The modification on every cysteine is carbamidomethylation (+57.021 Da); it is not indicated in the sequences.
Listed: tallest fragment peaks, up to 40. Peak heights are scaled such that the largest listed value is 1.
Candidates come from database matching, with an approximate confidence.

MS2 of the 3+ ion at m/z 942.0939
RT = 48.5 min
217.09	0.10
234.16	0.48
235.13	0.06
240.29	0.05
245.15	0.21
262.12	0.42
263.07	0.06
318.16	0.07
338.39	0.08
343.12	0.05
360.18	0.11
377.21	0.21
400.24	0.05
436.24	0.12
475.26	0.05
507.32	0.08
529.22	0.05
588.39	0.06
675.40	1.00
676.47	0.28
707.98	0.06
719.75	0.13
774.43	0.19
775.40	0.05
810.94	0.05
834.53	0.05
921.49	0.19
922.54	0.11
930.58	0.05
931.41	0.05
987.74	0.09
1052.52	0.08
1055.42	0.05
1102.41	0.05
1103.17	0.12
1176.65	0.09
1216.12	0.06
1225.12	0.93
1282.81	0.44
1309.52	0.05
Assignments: 436.24 -> y3 +CEK | 507.32 -> y4 +A | 675.40 -> y6 +PA | 338.39 -> y6^2 | 774.43 -> y7 +V | 921.49 -> y8 +F | 1309.52 -> y11 +CDI | 719.75 -> y12^2 +K | 987.74 -> y16^2 | 1102.41 -> y18^2 +TE | 262.12 -> b2 +NF | 377.21 -> b3 +D | 245.15 -> b2-17 | 360.18 -> b3-17 | 234.16 -> a2 | 676.47 -> y6 13C | 775.40 -> y7 13C | 922.54 -> y8 13C
Putative IDs:
1. NFDPFTELMYEKCDIFVPAACEK (confidence 0.99)
Calculated monoisotopic mass: 2823.2594 Da; Precursor mass error: +0.2 ppm; Share of listed intensity explained: 59%; Backbone bonds with an ion: 11 of 22; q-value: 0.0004; Neutral mass: 2823.260 Da

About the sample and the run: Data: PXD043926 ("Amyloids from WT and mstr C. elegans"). Sample: Caenorhabditis elegans. Digestion protease: trypsin. Fragmentation was carried out by HCD, with Orbitrap Fusion Lumos as the instrument. Fragment tolerance: 0.5 m/z.